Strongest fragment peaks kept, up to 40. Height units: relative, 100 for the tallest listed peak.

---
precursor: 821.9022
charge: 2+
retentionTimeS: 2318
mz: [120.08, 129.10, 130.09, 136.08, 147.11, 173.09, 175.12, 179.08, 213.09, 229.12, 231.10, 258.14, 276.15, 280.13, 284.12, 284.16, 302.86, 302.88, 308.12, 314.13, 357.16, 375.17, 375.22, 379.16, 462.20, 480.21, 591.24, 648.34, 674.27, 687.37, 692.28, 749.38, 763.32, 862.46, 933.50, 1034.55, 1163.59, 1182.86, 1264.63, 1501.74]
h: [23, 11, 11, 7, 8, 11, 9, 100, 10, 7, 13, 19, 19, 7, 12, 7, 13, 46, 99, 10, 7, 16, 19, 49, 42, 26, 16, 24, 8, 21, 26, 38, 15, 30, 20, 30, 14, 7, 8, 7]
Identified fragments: 147.11: y1+, 276.15: y2+, 375.22: y3+, 648.34: y5+, 749.38: y6+, 862.46: y7+, 933.50: y8+, 1034.55: y9+, 1163.59: y10+, 1264.63: y11+, 308.12: b3+, 379.16: b4+, 480.21: b5+, 130.09: y1-NH3+, 258.14: y2-H2O+, 462.20: b5-H2O+, 591.24: b6-H2O+, 692.28: b7-H2O+, 763.32: b8-H2O+, 129.10: a2+, 280.13: a3+, 173.09: internal AT, 213.09: internal TE-H2O, 229.12: internal VE, 231.10: internal TE, 357.16: internal LTC(cam)-H2O, 375.17: internal LTC(cam)
Best hit: VGEATETALTC(cam)LVEK and a sodium ion in place of a proton (+21.982 Da), position not fixed by the fragments
Match probability: 0.90

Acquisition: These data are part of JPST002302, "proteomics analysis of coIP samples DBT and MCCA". Source organism: Mus musculus. Experimental condition: genotype: wild type; treatment: anti-DBT antibody pull-down. The proteins underwent trypsin digestion. Fragmentation: HCD; instrument: Q Exactive.